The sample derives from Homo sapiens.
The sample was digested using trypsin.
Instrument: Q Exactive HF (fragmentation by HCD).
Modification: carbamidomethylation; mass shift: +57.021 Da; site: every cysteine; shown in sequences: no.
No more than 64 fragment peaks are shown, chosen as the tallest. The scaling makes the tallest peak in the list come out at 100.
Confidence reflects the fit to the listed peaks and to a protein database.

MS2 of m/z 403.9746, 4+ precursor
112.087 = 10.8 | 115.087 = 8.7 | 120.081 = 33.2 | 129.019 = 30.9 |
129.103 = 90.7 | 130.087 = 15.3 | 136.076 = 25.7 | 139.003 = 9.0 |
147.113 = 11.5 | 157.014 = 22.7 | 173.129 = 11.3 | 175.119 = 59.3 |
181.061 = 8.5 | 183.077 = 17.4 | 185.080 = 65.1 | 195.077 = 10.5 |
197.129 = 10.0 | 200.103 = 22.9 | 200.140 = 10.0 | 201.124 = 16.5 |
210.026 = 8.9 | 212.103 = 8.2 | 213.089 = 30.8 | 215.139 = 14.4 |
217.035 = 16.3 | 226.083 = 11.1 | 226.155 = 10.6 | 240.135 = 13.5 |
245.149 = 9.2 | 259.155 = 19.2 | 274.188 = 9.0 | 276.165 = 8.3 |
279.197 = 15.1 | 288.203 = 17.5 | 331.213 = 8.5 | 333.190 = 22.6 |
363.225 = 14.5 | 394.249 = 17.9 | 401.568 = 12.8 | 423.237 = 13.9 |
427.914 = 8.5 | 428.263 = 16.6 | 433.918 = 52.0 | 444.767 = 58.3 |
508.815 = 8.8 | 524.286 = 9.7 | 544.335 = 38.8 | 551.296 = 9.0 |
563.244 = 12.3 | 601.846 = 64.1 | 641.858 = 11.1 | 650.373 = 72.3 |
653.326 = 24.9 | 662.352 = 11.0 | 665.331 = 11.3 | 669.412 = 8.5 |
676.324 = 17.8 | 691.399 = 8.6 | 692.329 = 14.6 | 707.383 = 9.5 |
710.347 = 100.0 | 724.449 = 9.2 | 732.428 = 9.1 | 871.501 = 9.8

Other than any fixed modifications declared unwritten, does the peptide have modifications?
None.

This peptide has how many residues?
Residues: 14.

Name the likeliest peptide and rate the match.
{"AQNPDAKTTELIRR": "99%"}

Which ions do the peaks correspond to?
112.09 -> imm(R-NH3), 175.12 -> y1, 183.08 -> b2-NH3, 200.10 -> b2, 279.20 -> y4²⁺, 363.23 -> y9³⁺, 401.57 -> y10³⁺, 433.92 -> y11³⁺, 444.77 -> y7²⁺, 508.82 -> y8²⁺, 544.34 -> y9²⁺, 601.85 -> y10²⁺, 641.86 -> y11-NH3²⁺, 650.37 -> y11²⁺, 669.41 -> y5-NH3, 871.50 -> y7-NH3